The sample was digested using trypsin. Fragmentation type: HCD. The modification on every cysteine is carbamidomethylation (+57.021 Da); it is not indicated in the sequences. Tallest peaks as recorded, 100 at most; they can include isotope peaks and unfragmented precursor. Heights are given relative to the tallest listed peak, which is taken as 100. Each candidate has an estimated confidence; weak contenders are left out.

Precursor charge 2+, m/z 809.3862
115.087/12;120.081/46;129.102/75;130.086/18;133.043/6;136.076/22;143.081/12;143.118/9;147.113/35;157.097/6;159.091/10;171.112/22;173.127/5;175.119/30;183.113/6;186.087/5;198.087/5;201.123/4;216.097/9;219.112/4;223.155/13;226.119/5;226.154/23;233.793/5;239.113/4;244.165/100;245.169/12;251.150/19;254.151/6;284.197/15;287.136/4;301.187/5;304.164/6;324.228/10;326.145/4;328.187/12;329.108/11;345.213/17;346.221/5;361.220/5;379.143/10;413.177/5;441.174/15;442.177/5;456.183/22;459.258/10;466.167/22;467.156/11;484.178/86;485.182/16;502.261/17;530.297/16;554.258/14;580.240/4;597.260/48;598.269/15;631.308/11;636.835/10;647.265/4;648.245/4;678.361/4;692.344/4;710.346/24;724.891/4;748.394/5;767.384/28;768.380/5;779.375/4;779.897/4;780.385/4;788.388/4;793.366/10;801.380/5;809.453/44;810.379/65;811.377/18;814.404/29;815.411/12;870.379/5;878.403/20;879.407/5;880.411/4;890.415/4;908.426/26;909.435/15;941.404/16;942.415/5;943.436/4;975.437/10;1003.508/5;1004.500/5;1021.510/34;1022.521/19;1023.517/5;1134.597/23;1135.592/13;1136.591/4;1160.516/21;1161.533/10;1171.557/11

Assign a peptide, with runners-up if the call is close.
1. (+43.01)-DSTHLICAFANTPK (99%)

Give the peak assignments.
y1 147.113 | y2 244.165 | y3 345.213 | y4 459.258 | y5 530.297 | y7 748.394 | y8 908.426 | y9 1021.510 | y10 1134.597 | b4 484.178 | b5 597.260 | b6 710.346 | b7 870.379 | b8 941.404 | y1-H2O 129.102 | y1-NH3 130.086 | y2-H2O 226.154 | y3-NH3 328.187 | y8-H2O 890.415 | y9-H2O 1003.508 | y9-H2O^2 502.261 | b3-H2O 329.108 | b4-H2O 466.167 | b6-H2O 692.344 | a4 456.183 | internal-AN 186.087 | internal-NT-H2O 198.087 | internal-NT 216.097 | internal-AF 219.112 | internal-HL-CO 223.155 | internal-TH 239.113 | internal-HL 251.150 | internal-ANT 287.136 | internal-STH 326.145 | internal-CAF 379.143 | immonium F 120.081 | immonium C(cam) 133.043 | y2+i 245.169 | b4+i 485.182 | b5+i 598.269 | y8+i 909.435 | b8+i 942.415 | y9+i 1022.521 | y9+2i 1023.517 | y10+i 1135.592 | y10+2i 1136.591

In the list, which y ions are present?
y1, y2, y3, y4, y5, y7, y8, y9 and y10.

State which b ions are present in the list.
b4, b5, b6, b7 and b8.

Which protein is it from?
DNA repair protein XRCC1 (XRCC1, P18887), residues 356 to 369.

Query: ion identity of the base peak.
You are looking at y2 at m/z 244.165, which corresponds to the last 2 residues (PK), charge 1+.